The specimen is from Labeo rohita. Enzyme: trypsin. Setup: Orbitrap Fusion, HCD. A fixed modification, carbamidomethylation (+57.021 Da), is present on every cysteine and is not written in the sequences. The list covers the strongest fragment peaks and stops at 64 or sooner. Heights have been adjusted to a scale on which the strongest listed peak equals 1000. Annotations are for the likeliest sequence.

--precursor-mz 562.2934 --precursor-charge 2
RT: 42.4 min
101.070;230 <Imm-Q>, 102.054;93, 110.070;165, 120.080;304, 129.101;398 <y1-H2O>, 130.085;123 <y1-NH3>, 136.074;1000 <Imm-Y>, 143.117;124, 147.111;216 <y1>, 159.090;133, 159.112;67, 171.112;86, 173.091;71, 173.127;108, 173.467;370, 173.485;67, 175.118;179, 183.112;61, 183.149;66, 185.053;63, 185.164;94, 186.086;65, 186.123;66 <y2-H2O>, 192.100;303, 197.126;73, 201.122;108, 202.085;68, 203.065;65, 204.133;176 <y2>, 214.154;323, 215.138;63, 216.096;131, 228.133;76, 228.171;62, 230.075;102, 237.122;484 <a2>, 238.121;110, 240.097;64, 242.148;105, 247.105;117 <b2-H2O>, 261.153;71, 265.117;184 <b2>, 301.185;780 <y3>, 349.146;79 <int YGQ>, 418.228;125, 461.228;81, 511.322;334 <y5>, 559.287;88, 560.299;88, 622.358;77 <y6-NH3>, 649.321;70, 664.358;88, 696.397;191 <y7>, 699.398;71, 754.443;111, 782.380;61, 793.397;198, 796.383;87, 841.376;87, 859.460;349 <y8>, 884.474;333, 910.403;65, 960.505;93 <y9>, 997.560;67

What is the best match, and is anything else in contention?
{"YTYGQPLPGK": "99%"}